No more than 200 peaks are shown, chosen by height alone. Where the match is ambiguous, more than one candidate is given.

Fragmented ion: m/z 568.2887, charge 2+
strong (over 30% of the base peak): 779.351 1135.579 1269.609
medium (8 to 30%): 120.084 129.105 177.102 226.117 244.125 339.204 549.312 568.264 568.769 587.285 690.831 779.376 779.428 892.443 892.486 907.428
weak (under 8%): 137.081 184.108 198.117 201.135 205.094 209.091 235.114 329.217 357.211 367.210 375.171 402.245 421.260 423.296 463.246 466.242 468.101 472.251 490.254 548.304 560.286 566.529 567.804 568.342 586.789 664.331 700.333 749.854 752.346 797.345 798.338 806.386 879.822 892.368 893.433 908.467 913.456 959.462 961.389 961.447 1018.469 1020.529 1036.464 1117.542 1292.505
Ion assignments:
m/z 892.44: y7
m/z 779.38: y6
m/z 244.13: b2
m/z 226.12: b2-H2O
m/z 549.31: y4
m/z 339.20: b3-H2O
m/z 357.21: b3
m/z 961.45: b8
m/z 402.25: y3
m/z 1020.53: y8
m/z 664.33: y5
m/z 329.22: a3
Peptide matches:
- DKIDDFINR - almost certain, 99%
Chemical formula: C49H78N14O17 | Precursor error: -3.6 ppm | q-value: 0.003 | Source protein: EF hand (X801_02608, A0A1S8X442) | Location: 39-47 | Species: Opisthorchis viverrini | Measured neutral mass: 1134.563 Da

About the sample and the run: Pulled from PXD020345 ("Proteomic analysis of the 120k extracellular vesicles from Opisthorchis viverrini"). The sample is from Opisthorchis viverrini. The sample: material: 120k extracellular vesicles from adult worm excretory/secretory products; medium: RPMI 1640 with 1% glucose; extract: surface peptides (trypsin shaving). Proteolysis was carried out with trypsin. Analysis was carried out on TripleTOF 6600.